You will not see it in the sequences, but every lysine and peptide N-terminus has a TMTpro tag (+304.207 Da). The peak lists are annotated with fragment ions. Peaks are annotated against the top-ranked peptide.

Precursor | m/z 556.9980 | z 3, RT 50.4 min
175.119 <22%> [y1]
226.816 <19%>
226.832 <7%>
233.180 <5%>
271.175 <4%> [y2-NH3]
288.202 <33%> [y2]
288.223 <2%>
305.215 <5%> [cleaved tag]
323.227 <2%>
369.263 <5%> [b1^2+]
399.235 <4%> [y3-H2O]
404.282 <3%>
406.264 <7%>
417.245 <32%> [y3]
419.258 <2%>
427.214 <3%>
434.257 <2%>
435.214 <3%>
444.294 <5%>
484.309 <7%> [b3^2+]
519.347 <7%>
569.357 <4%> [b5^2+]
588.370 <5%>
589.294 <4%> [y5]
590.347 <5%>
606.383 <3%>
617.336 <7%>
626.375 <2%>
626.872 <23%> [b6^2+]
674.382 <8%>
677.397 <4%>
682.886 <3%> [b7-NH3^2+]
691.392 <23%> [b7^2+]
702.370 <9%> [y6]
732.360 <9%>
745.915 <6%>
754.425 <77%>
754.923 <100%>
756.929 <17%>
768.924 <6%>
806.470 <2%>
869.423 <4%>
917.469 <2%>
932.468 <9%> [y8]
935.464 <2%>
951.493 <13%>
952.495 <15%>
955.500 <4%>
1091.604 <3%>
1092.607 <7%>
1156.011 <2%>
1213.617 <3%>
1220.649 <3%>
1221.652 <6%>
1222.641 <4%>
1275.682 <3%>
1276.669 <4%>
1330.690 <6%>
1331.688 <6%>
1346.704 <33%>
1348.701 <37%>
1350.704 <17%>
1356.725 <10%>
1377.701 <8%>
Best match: KTELGDELR
How sure: 99%
Modified residues: only the fixed ones
Elemental formula: C60[13C]14H127N15[15N]4O23
Theoretical neutral mass: 1667.9703 Da
Mass error: +1.1 ppm
Measured neutral mass: 1667.972 Da

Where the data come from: enzyme=trypsin. Instrument for these spectra: Orbitrap Fusion Lumos.